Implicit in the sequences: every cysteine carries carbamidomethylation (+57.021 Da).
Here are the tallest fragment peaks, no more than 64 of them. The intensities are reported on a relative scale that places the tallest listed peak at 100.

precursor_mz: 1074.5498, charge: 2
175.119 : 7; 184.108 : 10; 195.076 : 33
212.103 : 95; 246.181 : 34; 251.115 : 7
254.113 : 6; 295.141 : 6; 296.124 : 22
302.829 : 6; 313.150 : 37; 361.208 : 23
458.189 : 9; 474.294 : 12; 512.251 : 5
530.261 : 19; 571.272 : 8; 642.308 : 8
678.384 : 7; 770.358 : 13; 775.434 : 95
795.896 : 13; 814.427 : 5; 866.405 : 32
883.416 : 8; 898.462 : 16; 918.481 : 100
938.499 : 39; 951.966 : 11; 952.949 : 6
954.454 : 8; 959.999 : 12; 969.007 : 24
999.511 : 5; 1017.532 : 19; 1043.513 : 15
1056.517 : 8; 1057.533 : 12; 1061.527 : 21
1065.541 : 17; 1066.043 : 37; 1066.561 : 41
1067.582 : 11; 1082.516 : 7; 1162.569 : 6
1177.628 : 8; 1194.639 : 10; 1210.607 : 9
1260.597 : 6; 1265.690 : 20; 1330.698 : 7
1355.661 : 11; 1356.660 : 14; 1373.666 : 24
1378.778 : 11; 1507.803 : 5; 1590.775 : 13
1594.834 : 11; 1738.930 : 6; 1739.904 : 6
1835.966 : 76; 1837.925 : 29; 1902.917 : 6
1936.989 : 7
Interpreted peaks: a2 = 184.108, b2-NH3 = 195.076, b2 = 212.103, y2 = 246.181, b3-H2O = 295.141, b3-NH3 = 296.124, b3 = 313.150, y3 = 361.208, int(PGSSE) = 458.189, y4 = 474.294, int(PGFID) = 530.261, int(PGSSEL) = 571.272, y6 = 678.384, y7 = 775.434, b9 = 883.416, y17^2 = 918.481, y8 = 938.499, b18^2 = 951.966, b10 = 954.454, y18-H2O^2 = 959.999, y18^2 = 969.007, y19^2 = 1017.532, prec-H2O^2 = 1065.541, prec-NH3^2 = 1066.043, b11 = 1082.516, y10-NH3 = 1177.628, y10 = 1194.639, b12 = 1210.607, y11 = 1265.690, b13-H2O = 1355.661, b13-H2O isotope = 1356.660, b13 = 1373.666, y12 = 1378.778, y13 = 1507.803, y14 = 1594.834, y17 = 1835.966, b18 = 1902.917, y18 = 1936.989
Best candidate: NPTPGSSELAQKYPGFIDVK, probability 99%
PTMs: none
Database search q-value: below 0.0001
Precursor neutral mass: 2147.085 Da

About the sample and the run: In terms of species, the sample is from Mus musculus. Cleaved with trypsin. Dissociation method: HCD.